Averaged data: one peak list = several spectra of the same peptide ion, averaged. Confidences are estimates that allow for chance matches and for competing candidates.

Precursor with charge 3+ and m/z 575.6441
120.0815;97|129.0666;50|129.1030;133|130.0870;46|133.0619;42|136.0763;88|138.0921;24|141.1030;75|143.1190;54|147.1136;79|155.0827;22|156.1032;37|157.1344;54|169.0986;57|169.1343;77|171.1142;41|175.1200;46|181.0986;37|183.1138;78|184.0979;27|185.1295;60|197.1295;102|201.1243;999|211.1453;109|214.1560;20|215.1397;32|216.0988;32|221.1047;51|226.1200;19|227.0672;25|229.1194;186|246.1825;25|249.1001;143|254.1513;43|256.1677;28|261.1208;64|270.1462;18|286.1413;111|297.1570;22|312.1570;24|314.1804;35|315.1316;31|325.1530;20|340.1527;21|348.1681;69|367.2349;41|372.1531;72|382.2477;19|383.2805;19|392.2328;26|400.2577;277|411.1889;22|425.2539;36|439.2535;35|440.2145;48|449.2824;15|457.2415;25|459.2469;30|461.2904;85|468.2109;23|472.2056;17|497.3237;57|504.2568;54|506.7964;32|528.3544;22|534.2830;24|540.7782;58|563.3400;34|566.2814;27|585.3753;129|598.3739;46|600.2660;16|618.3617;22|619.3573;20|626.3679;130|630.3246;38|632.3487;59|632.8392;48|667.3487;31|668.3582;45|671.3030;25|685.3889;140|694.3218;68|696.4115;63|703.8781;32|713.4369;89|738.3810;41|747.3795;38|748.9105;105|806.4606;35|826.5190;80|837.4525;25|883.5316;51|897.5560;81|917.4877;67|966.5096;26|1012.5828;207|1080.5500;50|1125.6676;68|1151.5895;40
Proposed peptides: {"DLGADQIDALQGKPGVK": "99%"}
Mods: none | Calculated monoisotopic mass: 1723.9105 Da | Residues the ladder does not order: D1-L2, A4-D5, P14-G15
Fragment assignments:
m/z 129.0666: internal GA
m/z 129.1030: y1-18
m/z 130.0870: y1-17
m/z 143.1190: internal LG-28
m/z 147.1136: y1
m/z 155.0827: internal PG
m/z 157.1344: internal AL-28
m/z 171.1142: internal LG
m/z 185.1295: internal AL
m/z 201.1243: a2
m/z 229.1194: b2
m/z 246.1825: y2
m/z 254.1513: internal PGV
m/z 256.1677: y5-17^2+
m/z 286.1413: b3
m/z 314.1804: internal QGK
m/z 315.1316: internal ADQ
m/z 372.1531: internal GADQ
m/z 382.2477: y4-18
m/z 400.2577: y4
m/z 449.2824: y9^2+
m/z 472.2056: b5
m/z 506.7964: y10^2+
m/z 528.3544: y5
m/z 563.3400: y11^2+
m/z 585.3753: y6
m/z 600.2660: b6
m/z 618.3617: y12-18^2+
m/z 696.4115: y7-17
m/z 713.4369: y7
m/z 748.9105: y15^2+
m/z 826.5190: y8
m/z 897.5560: y9
m/z 1012.5828: y10
m/z 1125.6676: y11

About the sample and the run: Organism(s): Escherichia coli. The technique used to fragment the peptides was HCD.